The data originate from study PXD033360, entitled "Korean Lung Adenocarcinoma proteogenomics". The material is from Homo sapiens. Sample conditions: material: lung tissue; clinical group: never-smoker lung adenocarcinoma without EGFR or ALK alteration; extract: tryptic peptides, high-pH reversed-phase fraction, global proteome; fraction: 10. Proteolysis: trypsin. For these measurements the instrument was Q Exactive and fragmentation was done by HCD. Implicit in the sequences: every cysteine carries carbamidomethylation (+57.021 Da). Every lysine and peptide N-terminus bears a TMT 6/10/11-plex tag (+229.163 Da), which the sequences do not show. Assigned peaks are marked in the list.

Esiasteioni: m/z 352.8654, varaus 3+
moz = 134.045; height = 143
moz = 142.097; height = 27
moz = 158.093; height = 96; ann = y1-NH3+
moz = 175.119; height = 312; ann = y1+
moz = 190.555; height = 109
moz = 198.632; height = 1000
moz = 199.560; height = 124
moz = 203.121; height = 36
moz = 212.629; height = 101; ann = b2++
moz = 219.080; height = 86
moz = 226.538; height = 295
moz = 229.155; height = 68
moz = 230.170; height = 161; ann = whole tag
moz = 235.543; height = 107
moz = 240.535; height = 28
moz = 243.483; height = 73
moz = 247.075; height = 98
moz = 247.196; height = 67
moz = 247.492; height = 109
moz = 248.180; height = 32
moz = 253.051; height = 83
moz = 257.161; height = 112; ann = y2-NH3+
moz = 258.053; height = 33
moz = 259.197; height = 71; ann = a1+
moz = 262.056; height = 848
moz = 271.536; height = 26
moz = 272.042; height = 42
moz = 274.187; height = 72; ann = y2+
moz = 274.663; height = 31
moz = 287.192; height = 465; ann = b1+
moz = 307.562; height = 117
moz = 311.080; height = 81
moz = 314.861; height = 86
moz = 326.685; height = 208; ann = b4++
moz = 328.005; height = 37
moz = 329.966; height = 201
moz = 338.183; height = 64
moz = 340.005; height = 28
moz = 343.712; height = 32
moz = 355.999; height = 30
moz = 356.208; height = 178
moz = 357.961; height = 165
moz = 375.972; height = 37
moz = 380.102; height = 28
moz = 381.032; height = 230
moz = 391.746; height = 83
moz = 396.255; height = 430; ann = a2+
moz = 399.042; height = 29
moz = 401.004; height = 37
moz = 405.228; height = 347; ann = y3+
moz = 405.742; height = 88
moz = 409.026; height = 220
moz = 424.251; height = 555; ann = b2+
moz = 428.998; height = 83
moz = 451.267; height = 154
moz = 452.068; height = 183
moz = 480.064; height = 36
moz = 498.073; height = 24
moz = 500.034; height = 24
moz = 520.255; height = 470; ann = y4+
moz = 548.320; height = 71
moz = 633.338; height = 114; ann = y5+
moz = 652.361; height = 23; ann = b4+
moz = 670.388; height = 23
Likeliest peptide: GHLDMVR
Match confidence: 0.99
Calculated mass: 1055.5749 Da
Backbone bonds with an ion: 6 of 6
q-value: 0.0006
Organism: Homo sapiens
Order not shown by the fragments: none